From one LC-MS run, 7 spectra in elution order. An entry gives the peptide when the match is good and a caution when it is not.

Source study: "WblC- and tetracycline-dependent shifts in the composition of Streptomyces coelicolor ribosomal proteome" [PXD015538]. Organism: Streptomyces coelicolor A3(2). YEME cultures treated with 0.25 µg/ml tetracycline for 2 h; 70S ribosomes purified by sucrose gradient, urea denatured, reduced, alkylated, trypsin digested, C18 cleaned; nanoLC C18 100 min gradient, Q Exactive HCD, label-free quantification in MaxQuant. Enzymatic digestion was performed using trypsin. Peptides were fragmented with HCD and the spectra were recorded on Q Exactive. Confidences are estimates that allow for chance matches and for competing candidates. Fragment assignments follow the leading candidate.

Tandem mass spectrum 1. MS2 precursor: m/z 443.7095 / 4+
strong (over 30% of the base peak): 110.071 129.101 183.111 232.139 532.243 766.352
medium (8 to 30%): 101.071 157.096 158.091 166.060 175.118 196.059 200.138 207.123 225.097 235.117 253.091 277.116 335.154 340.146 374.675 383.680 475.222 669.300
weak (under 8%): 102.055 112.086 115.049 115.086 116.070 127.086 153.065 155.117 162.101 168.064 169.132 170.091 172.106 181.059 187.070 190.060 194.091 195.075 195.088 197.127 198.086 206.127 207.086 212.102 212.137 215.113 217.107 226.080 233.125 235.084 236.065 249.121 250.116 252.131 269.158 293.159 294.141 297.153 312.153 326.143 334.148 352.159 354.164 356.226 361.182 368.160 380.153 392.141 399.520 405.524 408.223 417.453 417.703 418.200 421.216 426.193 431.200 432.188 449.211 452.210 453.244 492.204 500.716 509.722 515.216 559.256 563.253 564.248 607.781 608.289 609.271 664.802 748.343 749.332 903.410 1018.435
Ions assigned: {"y(1)": 175.118, "y(2)": 232.139, "y(3)": 361.182, "y(4)": 418.200, "y(5)": 475.222, "y(6)": 532.243, "y(7)": 669.300, "y(7)^2": 335.154, "y(8)": 766.352, "y(8)^2": 383.680, "y(9)": 903.410, "y(9)^2": 452.210, "y(10)": 1018.435, "y(10)^2": 509.722, "y(10)^3": 340.146, "y(11)^2": 559.256, "y(12)^2": 607.781, "y(12)^3": 405.524, "y(13)^2": 664.802, "b(1)": 115.049, "y(1)-NH3": 158.091, "y(2)-NH3": 215.113, "y(6)-NH3": 515.216, "y(8)-H2O": 748.343, "y(8)-NH3": 749.332, "y(8)-H2O^2": 374.675, "y(10)-H2O^2": 500.716, "internal PVD": 312.153, "internal VDH": 352.159, "internal NPVD": 426.193, "internal PVDH": 449.211, "immonium E": 102.055, "immonium H": 110.071, "immonium R-NH3": 112.086}
Matches:
1. [Carbamidomethyl]-GVVMNPVDHPHGGGEGR 40%
2. GVVM[Carbamidomethyl]NPVDHPHGGGEGR 30%
3. other 30%
These differ only in where the modification sits.

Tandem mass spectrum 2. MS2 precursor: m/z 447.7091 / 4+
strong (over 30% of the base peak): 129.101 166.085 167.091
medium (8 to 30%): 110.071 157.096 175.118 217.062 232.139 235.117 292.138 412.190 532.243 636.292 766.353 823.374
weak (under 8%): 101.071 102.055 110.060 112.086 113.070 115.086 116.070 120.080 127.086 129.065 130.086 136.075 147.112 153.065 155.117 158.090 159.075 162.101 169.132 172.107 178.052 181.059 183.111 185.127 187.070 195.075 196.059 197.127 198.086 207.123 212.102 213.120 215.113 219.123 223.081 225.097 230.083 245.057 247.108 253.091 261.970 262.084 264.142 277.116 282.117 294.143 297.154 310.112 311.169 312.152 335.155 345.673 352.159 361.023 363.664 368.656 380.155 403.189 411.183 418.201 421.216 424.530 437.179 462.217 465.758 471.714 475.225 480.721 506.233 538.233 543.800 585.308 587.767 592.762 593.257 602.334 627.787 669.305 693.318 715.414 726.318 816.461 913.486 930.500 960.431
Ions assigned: {"y(1)": 175.118, "y(2)": 232.139, "y(4)": 418.201, "y(5)": 475.225, "y(6)": 532.243, "y(7)": 726.318, "y(7)^2": 363.664, "y(8)": 823.374, "y(8)^2": 412.190, "y(9)": 960.431, "y(9)^2": 480.721, "y(10)^2": 538.233, "y(11)^2": 587.767, "y(12)^2": 636.292, "y(12)^3": 424.530, "y(13)^2": 693.318, "b(2)": 157.096, "y(1)-NH3": 158.090, "y(2)-NH3": 215.113, "y(8)-H2O^2": 403.189, "y(9)-H2O^2": 471.714, "a(2)": 129.101, "internal GE-CO": 159.075, "internal PV-CO": 169.132, "internal GE": 187.070, "internal PV": 197.127, "internal HP-CO": 207.123, "internal NP": 212.102, "internal DH-CO": 225.097, "internal HP": 235.117, "internal VM[Oxidation]": 247.108, "internal DH": 253.091, "internal M[Oxidation]N": 262.084, "internal PH[Carbamidomethyl]-CO": 264.142, "internal PH[Carbamidomethyl]": 292.138, "internal NPV": 311.169, "internal PVD": 312.152, "internal VDH": 352.159, "immonium E": 102.055, "immonium H": 110.071, "immonium R-NH3": 112.086}
Matches:
1. GVVM[Oxidation]NPVDHPH[Carbamidomethyl]GGGEGR 70%
2. other 30%

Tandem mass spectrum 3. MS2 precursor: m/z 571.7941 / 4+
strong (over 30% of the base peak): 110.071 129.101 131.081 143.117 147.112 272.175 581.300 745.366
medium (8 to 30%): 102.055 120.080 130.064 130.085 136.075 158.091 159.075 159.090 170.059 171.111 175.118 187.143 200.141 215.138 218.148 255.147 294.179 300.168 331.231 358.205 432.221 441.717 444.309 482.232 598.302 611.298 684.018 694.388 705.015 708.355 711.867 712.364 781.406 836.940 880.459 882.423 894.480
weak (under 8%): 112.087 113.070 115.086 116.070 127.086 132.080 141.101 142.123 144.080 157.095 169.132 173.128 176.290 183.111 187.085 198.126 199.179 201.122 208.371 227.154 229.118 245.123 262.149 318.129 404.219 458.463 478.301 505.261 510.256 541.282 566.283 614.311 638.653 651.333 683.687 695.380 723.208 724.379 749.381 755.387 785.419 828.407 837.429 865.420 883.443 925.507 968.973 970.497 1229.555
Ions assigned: {"y(1)": 175.118, "y(3)": 404.219, "y(4)": 541.282, "y(5)": 598.302, "y(6)": 745.366, "y(7)": 882.423, "y(7)^2": 441.717, "y(15)^2": 883.443, "y(18)^3": 705.015, "b(2)": 171.111, "y(1)-NH3": 158.091, "b(11)-H2O^2": 614.311, "a(2)": 143.117, "immonium E": 102.055, "immonium H": 110.071, "immonium R-NH3": 112.087, "immonium F": 120.080}
Matches:
1. AVVTM[Oxidation]RELLESGVHFGHQTR selected as M+1 90%

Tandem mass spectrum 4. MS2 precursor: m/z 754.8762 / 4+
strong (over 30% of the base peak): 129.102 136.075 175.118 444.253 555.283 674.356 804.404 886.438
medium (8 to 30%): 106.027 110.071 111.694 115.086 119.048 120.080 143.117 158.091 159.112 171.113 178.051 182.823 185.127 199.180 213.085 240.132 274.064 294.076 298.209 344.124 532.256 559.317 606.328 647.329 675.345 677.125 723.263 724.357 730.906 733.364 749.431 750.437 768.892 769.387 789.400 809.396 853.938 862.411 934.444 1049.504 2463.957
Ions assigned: {"y(1)": 175.118, "y(4)": 444.253, "y(6)": 674.356, "y(8)": 886.438, "y(9)": 1049.504, "b(5)": 555.283, "b(12)^2": 647.329, "b(14)^2": 733.364, "b(15)^2": 768.892, "b(16)^2": 804.404, "b(17)^2": 853.938, "y(1)-NH3": 158.091, "b(14)-H2O^2": 724.357, "a(2)": 159.112, "internal AV-CO": 143.117, "internal AV": 171.113, "internal PD": 213.085, "internal APA": 240.132, "internal PDM": 344.124, "immonium Y": 136.075, "b(15)^2+i": 769.387}
Matches:
1. SVRPDPTDRTAPATAAVC[Carbamidomethyl]VYPDMVPTAR selected as M+2 90%

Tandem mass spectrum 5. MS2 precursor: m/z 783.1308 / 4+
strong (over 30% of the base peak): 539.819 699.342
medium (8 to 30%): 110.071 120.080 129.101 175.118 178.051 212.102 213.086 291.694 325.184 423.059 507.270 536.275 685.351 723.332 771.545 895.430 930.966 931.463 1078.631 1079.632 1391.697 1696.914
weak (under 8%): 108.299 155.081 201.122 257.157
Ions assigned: {"y(1)": 175.118, "y(8)^2": 507.270, "y(11)^2": 685.351, "y(15)^2": 895.430, "b(5)": 536.275, "b(6)": 699.342, "immonium H": 110.071, "immonium F": 120.080}
Matches:
1. VLHDAYPDINEASAFDQIDKAPEERQR selected as M+2 90%

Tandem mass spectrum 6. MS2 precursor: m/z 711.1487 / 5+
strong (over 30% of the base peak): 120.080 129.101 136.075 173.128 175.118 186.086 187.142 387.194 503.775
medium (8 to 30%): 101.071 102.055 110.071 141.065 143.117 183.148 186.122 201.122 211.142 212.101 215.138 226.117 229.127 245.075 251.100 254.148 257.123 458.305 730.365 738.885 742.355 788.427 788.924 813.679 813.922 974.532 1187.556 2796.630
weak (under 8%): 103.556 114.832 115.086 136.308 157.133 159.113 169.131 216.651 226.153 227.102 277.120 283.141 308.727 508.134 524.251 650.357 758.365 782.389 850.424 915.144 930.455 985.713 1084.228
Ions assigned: {"y(1)": 175.118, "y(3)": 387.194, "y(4)": 524.251, "y(6)": 742.355, "b(3)": 186.086, "b(4)": 257.123, "a(4)": 229.127, "immonium E": 102.055, "immonium H": 110.071, "immonium F": 120.080}
Matches:
1. GGAALSIASVTGKPIM[Oxidation]FASNGEKLDDFDAFHPDR selected as M+1 55%
2. other 45%

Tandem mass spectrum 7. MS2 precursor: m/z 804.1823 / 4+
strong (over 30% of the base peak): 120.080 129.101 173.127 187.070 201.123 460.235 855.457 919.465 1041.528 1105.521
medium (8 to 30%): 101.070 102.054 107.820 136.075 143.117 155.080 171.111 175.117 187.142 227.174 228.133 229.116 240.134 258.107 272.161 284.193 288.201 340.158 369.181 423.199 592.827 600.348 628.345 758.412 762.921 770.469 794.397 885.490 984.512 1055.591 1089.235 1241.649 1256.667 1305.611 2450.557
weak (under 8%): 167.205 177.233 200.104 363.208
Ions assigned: {"y(1)": 175.117, "y(3)": 423.199, "y(8)": 919.465, "y(8)^2": 460.235, "y(10)": 1105.521, "y(12)": 1305.611, "b(2)": 201.123, "b(3)": 272.161, "b(8)": 770.469, "b(9)": 885.490, "b(11)": 1055.591, "b(12)^2": 592.827, "b(13)^2": 628.345, "b(16)^2": 762.921, "y(7)-CH4SO": 758.412, "y(8)-CH4SO": 855.457, "y(10)-CH4SO": 1041.528, "a(2)": 173.127, "internal IG-CO": 143.117, "internal PG": 155.080, "internal IG": 171.111, "internal GE": 187.070, "internal II": 227.174, "internal AVG": 228.133, "internal DI": 229.116, "internal GEA": 258.107, "internal GII": 284.193, "immonium Q": 101.070, "immonium E": 102.054}
Matches:
1. SLATGKLVDIGEAVGIIAAQSIGEPGTQLTM[Oxidation]R selected as M+1 85%
2. other 15%